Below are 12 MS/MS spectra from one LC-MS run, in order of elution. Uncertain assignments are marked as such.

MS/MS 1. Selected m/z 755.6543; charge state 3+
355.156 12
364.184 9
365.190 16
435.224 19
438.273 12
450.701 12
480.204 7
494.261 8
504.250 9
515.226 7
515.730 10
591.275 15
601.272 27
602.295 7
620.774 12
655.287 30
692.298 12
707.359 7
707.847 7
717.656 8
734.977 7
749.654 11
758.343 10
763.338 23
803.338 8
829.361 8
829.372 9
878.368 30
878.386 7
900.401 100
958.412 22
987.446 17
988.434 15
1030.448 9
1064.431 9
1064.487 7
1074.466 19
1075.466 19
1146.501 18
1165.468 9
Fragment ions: y_4 438.273 | y_6 692.298 | y_7 763.338 | y_8 878.368 | y_10 1064.431 | y_11 1165.468 | b_6 758.343 | b_7 829.372 | b_8 958.412 | b_9^2 515.226 | b_11^2 601.272 | b_12-H2O^2 620.774 | precursor-H2O^3 749.654
Putative peptide: [Acetyl]-SDEREVAEAATGEDASS[Phospho]PPPK
Conf.: probable
Other contenders: [Acetyl]-SDEREVAEAATGEDAS[Phospho]SPPPK (outside chance)
These differ only in where the modification sits.
Mods: acetylation on the N-terminus and phosphorylation on S17; Formula: C89H142N25O42P; Explained intensity: 32%

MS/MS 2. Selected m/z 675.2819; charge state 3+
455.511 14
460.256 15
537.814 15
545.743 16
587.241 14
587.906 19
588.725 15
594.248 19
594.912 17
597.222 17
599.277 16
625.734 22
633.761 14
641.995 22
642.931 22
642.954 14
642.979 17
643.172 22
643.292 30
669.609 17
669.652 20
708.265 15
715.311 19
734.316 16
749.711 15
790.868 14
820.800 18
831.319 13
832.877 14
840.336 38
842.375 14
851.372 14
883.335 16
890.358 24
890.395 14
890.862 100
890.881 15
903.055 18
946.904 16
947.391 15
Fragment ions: y_6 734.316 | y_10^2 625.734 | y_15^2 890.358 | y_16^2 946.904 | y_11-H3PO4^2 633.761 | y_14-NH3^2 831.319 | b_10-NH3^2 588.725 | precursor-NH3^3 669.609
Putative peptide: MITNSLNHDS[Phospho]PPST[Phospho]PPR
Conf.: favoured
Other contenders: MITNSLNHDS[Phospho]PPS[Phospho]TPPR (outside chance)
These differ only in where the modification sits.

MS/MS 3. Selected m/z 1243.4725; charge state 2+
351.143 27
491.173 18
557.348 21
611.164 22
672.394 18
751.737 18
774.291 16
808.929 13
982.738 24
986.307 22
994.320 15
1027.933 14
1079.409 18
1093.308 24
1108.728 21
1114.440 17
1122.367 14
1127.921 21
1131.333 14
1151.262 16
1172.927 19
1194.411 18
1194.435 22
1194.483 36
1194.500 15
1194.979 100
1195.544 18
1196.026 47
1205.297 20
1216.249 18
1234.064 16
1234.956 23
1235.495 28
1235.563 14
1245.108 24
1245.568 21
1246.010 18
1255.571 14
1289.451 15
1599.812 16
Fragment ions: y_6 672.394 | b_5 491.173 | b_8-H3PO4 774.291 | precursor-H3PO4^2 1194.483 | precursor-NH3^2 1234.956 | precursor-H3PO4^2+i 1194.979
Putative peptide: SSSNDS[Phospho]VDEETAES[Phospho]DTSPVLEK
Conf.: outside chance
Other contenders: SSSNDS[Phospho]VDEETAESDT[Phospho]SPVLEK (outside chance); SSSNDS[Phospho]VDEETAESDTS[Phospho]PVLEK (outside chance)
These differ only in where the modification sits.

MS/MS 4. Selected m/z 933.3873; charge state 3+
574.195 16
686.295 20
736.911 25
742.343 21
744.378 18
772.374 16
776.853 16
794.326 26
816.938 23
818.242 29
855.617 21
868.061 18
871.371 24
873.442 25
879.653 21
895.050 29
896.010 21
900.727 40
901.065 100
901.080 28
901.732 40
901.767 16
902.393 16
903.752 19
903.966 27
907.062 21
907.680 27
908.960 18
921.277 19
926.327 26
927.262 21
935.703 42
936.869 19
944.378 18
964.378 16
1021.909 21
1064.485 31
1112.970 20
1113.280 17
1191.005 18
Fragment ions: y_12^2 742.343 | y_15^2 964.378 | y_18^2 1112.970 | b_4 574.195 | b_7 871.371 | y_13-H3PO4^2 776.853 | y_20-H3PO4^2 1191.005 | precursor-H3PO4^3 900.727 | precursor-H3PO4^3+i 901.065
Putative peptide: YRSS[Phospho]PTVYNS[Phospho]PTDKEDYMTDLR
Conf.: outside chance
Other contenders: Y[Phospho]RSSPTVYNS[Phospho]PTDKEDYMTDLR (outside chance); YRS[Phospho]SPTVYNS[Phospho]PTDKEDYMTDLR (outside chance)
These differ only in where the modification sits.

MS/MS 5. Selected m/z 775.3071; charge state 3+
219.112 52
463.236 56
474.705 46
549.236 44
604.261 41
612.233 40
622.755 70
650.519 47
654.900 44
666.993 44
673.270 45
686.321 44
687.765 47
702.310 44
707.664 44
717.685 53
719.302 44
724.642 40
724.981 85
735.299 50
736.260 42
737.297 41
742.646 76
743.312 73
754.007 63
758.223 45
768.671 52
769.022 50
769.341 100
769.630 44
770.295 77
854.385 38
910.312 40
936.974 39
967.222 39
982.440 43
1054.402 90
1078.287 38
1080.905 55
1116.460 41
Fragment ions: y_4 463.236 | y_8 982.440 | b_2 219.112 | b_12^2 736.260 | y_10-H2O^2 604.261 | b_11-H3PO4^2 622.755 | b_18-NH3^2 1080.905 | precursor-H3PO4^3 742.646 | precursor-NH3^3 769.630
Putative peptide: AFSVEHTS[Phospho]C[Carbamidomethyl]NEEENFANMK
Conf.: outside chance
Other contenders: AFS[Phospho]VEHTSC[Carbamidomethyl]NEEENFANMK (outside chance); AFSVEHT[Phospho]SC[Carbamidomethyl]NEEENFANMK (outside chance)
These differ only in where the modification sits.

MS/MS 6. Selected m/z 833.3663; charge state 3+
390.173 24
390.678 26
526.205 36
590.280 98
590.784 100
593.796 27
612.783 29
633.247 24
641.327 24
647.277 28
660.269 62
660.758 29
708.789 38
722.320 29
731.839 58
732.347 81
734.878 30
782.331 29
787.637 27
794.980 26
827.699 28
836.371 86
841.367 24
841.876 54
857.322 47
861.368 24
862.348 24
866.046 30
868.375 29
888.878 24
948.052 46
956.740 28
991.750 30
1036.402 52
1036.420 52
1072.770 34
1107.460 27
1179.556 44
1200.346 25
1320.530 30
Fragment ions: y_4 526.205 | y_6 722.320 | y_7^2 390.173 | y_8 836.371 | y_11 1179.556 | y_11^2 590.280 | y_14^2 731.839 | b_8 862.348 | b_10 1036.402 | b_13^2 660.269 | b_14^2 708.789 | b_15^2 782.331 | b_18^2 888.878 | precursor-NH3^3 827.699 | y_11^2+i 590.784 | y_14^2+i 732.347
Putative peptide: RAS[Phospho]PAPSDSSPGEPFVGGPVSS[Phospho]PR
Conf.: uncertain
Other contenders: RASPAPS[Phospho]DSSPGEPFVGGPVSS[Phospho]PR (outside chance); RAS[Phospho]PAPSDSSPGEPFVGGPVS[Phospho]SPR (outside chance); RASPAPS[Phospho]DSSPGEPFVGGPVS[Phospho]SPR (outside chance)
These differ only in where the modification sits.

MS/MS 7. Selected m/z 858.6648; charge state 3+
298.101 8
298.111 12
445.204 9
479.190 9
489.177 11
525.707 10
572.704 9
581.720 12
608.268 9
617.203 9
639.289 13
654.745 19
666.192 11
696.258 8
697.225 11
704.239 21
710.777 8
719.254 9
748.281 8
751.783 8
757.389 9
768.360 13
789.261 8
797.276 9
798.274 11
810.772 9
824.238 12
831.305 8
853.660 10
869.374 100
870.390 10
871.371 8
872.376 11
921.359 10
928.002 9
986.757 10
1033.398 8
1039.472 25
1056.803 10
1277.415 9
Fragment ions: y_7 869.374 | y_9 1039.472 | b_5 445.204 | b_6 608.268 | b_11 1277.415 | b_9-H3PO4 921.359
Putative peptide: QASASYDS[Phospho]EEEEEGLPMSYDEK
Conf.: probable
Mods: phosphorylation on S8; Formula: C103H153N24O49PS; Explained intensity: 31%

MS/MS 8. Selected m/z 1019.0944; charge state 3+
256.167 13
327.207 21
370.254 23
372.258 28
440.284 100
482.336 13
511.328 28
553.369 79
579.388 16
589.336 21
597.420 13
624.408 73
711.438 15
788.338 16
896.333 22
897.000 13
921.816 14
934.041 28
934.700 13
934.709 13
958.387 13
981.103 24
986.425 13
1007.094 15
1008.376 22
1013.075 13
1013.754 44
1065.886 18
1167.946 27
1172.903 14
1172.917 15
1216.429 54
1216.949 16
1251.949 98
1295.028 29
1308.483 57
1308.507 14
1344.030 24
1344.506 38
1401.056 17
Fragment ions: y_3 372.258 | y_19^2 1172.917 | y_20^2 1216.429 | y_21^2 1251.949 | y_22^2 1308.483 | y_23^2 1344.030 | y_24^3 934.041 | b_3 256.167 | b_5 440.284 | b_6 553.369 | b_7 624.408 | b_8 711.438 | y_13-H3PO4^2 788.338 | y_23-H3PO4^2 1295.028 | precursor-H3PO4^3 986.425 | precursor-H2O^3 1013.075
Putative peptide: LAALALASSENSSS[Phospho]TPEEC[Carbamidomethyl]EEMS[Phospho]EKPK
Conf.: outside chance
Other contenders: LAALALASSENS[Phospho]SSTPEEC[Carbamidomethyl]EEMS[Phospho]EKPK (outside chance); LAALALASSENSS[Phospho]STPEEC[Carbamidomethyl]EEMS[Phospho]EKPK (outside chance); LAALALASSENSSST[Phospho]PEEC[Carbamidomethyl]EEMS[Phospho]EKPK (outside chance)
These differ only in where the modification sits.

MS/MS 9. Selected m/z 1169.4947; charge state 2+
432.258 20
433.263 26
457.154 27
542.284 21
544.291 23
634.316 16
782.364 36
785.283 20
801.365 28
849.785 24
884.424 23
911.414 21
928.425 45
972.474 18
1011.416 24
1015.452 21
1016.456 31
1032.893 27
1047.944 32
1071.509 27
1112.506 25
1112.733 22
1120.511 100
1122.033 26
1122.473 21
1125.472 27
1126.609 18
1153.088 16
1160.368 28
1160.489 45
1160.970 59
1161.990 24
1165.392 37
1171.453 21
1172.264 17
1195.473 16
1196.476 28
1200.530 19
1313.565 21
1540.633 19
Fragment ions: y_3 432.258 | y_5 634.316 | y_7 884.424 | y_10 1195.473 | b_5 542.284 | b_8 928.425 | b_9 1015.452 | b_11 1200.530 | y_17-NH3^2 1011.416 | b_7-H2O 782.364 | b_8-NH3 911.414 | precursor-H3PO4^2 1120.511 | precursor-H2O^2 1160.489 | precursor-NH3^2 1160.970
Putative peptide: VAELEEEQSQGSS[Phospho]SYSDWVK
Conf.: uncertain
Other contenders: VAELEEEQSQGS[Phospho]SSYSDWVK (outside chance); VAELEEEQSQGSSS[Phospho]YSDWVK (outside chance)
These differ only in where the modification sits.

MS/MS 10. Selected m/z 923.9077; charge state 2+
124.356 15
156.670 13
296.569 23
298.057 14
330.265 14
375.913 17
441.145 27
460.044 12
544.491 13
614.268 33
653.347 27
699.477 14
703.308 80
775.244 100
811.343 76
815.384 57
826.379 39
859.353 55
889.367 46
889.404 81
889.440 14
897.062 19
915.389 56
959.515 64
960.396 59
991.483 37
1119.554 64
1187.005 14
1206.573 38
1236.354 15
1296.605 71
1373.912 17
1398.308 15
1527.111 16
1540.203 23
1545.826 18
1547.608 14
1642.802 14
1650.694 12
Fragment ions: y_7 859.353 | b_6 703.308 | b_8 889.404 | y_9-H3PO4 959.515 | y_11-H3PO4 1206.573 | precursor-NH3^2 915.389
Putative peptide: NLLSDC[Carbamidomethyl]SVVSTS[Phospho]LEDK
Conf.: uncertain
Other contenders: NLLSDC[Carbamidomethyl]SVVS[Phospho]TSLEDK (outside chance); NLLSDC[Carbamidomethyl]SVVST[Phospho]SLEDK (outside chance)
These differ only in where the modification sits.

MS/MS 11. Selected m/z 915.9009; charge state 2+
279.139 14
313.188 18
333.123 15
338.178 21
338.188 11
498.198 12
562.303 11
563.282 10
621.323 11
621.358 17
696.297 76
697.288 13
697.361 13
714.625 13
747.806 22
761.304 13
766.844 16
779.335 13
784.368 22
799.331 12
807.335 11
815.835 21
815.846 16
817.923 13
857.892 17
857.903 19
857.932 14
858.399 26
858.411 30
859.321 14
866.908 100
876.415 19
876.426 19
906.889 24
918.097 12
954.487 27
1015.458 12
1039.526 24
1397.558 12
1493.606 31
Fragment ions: y_4 498.198 | y_6 696.297 | y_12 1493.606 | y_13^2 815.835 | b_3 338.178 | b_5 621.323 | b_6 784.368 | b_8 954.487 | y_3-H3PO4 313.188 | y_7-H3PO4 779.335 | y_13-H3PO4^2 766.844 | y_13-NH3^2 807.335 | precursor-H3PO4^2 866.908 | precursor-H2O^2 906.889
Putative peptide: SLHPWYGIT[Phospho]PTSS[Phospho]PK
Conf.: favoured
Other contenders: SLHPWYGIT[Phospho]PTS[Phospho]SPK (outside chance)
These differ only in where the modification sits.

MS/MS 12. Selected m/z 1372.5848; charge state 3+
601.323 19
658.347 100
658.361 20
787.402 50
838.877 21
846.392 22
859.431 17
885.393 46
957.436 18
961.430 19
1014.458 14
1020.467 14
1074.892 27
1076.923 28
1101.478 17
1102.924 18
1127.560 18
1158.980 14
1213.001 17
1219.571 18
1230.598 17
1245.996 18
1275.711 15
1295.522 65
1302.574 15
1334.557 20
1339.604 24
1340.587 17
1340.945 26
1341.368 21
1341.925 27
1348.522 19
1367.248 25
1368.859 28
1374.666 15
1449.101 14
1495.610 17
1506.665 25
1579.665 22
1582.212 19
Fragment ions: y_6 658.347 | y_7 787.402 | y_20^2 1158.980 | y_23^2 1295.522 | y_27^2 1495.610 | b_8 885.393
Putative peptide: NLSPSQEEAGLEDGVSGEISDTELEQTDS[Phospho]C[Carbamidomethyl]AEPLSEGR
Conf.: uncertain
Other contenders: NLSPSQEEAGLEDGVSGEISDTELEQT[Phospho]DSC[Carbamidomethyl]AEPLSEGR (outside chance)
These differ only in where the modification sits.

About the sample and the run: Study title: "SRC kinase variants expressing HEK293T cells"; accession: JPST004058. The sample is from Homo sapiens. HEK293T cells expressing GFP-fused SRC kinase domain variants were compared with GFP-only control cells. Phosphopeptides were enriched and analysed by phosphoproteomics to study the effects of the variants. Sample details: strain: HEK293T; material: cell lysate; extract: TiO2 phosphopeptide enrichment; genotype: GFP only (control). Digestion protease: trypsin.